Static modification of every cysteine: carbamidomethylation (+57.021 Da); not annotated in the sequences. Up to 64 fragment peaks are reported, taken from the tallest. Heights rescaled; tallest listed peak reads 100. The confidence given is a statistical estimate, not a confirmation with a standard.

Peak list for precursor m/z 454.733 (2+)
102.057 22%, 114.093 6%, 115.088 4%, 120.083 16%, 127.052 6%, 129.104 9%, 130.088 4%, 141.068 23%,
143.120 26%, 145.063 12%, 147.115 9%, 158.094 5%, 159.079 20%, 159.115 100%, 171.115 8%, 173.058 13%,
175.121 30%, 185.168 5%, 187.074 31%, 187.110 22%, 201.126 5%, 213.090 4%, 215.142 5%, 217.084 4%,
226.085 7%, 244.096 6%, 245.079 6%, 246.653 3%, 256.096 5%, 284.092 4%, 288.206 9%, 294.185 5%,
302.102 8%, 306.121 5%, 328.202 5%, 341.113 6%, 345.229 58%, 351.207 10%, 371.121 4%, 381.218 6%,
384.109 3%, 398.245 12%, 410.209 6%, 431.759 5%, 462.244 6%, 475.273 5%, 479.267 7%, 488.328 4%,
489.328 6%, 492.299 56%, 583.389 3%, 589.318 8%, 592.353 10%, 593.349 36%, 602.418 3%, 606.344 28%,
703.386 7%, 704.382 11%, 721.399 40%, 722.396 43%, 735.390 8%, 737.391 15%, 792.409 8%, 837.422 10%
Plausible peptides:
* ADETFGLR - 99%
Formula: C39H61N11O14
Theoretical neutral mass: 907.4399 Da
Explained intensity: 42%
Stretches of unproven order: none
Fragment assignments: y1+ (175.121) | y2+ (288.206) | y3+ (345.229) | y4+ (492.299) | y4++ (246.653) | y5+ (593.349) | y6+ (722.396) | y7+ (837.422) | b2+ (187.074) | y1-NH3+ (158.094) | y3-NH3+ (328.202) | y4-NH3+ (475.273) | y6-H2O+ (704.382) | y7-H2O++ (410.209) | a2+ (159.079) | immonium E (102.057) | immonium F (120.083)
Probably mixed in: SVEIQGFK/2 at m/z 454.25, with y1+ (147.115) | b2+ (187.110) | y2+ (294.185) | y3+ (351.207) | y4+ (479.267) | y5+ (592.353) | y6+ (721.399)

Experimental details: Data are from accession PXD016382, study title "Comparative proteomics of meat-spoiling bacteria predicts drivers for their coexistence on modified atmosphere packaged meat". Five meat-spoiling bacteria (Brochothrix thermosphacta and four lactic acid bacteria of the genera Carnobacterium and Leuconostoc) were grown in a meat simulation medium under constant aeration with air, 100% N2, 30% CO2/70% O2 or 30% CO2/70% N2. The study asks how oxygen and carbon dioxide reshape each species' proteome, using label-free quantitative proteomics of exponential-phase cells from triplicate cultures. The sample: material: bacterial cells; medium: meat simulation medium; time: exponential growth phase. Cleaved with trypsin. How were the spectra acquired? On Q Exactive HF-X, using HCD.